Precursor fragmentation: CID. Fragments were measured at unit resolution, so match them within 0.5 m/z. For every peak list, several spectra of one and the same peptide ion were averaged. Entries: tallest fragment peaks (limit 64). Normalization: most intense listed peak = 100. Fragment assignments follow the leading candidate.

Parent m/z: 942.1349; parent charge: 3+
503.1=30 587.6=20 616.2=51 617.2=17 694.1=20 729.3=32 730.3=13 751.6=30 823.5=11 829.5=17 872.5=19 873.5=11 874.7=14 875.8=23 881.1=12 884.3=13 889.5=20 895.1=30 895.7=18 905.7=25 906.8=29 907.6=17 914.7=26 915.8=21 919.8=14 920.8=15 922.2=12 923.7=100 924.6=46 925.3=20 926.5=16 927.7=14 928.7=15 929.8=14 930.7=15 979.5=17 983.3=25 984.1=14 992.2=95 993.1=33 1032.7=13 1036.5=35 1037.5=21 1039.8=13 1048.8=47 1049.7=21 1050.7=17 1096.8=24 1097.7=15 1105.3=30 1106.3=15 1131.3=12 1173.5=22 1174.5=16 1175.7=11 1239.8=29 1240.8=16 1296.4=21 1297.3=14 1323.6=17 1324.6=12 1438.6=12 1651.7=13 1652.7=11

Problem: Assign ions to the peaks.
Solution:
b4+ 503.1
b5+ 616.2
b5+ 13C 617.2
y12++ 694.1
b6+ 729.3
b6+ 13C 730.3
y13++ 751.6
y8+ 889.5
y16++ or b16++ 895.1
y17++ 923.7
b8+ 979.5
y18++ 992.2
b18++ 1032.7
y9+ or b9+ 1036.5
y19++ 1048.8
y20++ 1105.3
y10+ 1173.5
y10+ 13C 1174.5
b22++ 1239.8
b23++ 1296.4
b12+ 1323.6
b12+ 13C 1324.6
b13+ 1438.6
b15+ 1651.7
b15+ 13C 1652.7

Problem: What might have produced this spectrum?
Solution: {"Q[Gln->pyro-Glu]VEYLLIHGTADDNVHFQQSAQISK": "secure"}

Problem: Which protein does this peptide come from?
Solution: Dipeptidyl peptidase 4 (Dpp4, P14740), residues 698 to 722.